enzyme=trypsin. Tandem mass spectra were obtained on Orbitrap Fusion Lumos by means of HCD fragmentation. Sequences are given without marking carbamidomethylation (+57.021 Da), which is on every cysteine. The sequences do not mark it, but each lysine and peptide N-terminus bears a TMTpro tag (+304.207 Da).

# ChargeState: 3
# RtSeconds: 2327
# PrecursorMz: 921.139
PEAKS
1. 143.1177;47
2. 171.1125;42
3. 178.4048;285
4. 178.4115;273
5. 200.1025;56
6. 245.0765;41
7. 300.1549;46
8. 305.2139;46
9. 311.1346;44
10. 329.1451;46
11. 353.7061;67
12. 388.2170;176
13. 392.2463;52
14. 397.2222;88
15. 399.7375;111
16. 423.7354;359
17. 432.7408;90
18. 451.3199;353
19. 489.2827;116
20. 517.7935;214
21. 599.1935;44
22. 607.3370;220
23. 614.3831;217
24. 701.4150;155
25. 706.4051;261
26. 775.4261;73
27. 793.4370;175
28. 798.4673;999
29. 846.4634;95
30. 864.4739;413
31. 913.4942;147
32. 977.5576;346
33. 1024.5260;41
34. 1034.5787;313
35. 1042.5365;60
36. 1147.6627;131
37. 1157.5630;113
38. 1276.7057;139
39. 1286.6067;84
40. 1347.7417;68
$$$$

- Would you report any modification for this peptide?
  Nope.

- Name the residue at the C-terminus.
  Lysine, written K.

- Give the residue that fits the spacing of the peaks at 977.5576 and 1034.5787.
  Observed 57.0211, residue mass 57.0215, matched to glycine (G).

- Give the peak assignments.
  y1 +K = 451.3199 | y2 +Y = 614.3831 | y3 +S = 701.4150 | y4 +P = 798.4673 | y4 2+ = 399.7375 | y5 +D = 913.4942 | y6 +E = 1042.5365 | y7 +D = 1157.5630 | y8 +E = 1286.6067 | b1 +S = 392.2463 | b3 +SQ = 607.3370 | b4 +V = 706.4051 | b5 +S = 793.4370 | b6 +A = 864.4739 | b7 +L = 977.5576 | b8 +G = 1034.5787 | b9 +L = 1147.6627 | b10 +E = 1276.7057 | b11 +A = 1347.7417 | y6-H2O = 1024.5260 | b5-H2O = 775.4261 | b6-H2O = 846.4634 | LG-CO internal = 143.1177 | LG internal = 171.1125 | AQ internal = 200.1025 | ED internal = 245.0765 | GLE internal = 300.1549 | EAQ-H2O internal = 311.1346 | EAQ internal = 329.1451 | cleaved tag = 305.2139

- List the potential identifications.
  1) SSQVSALGLEAQEDEDPSYK - high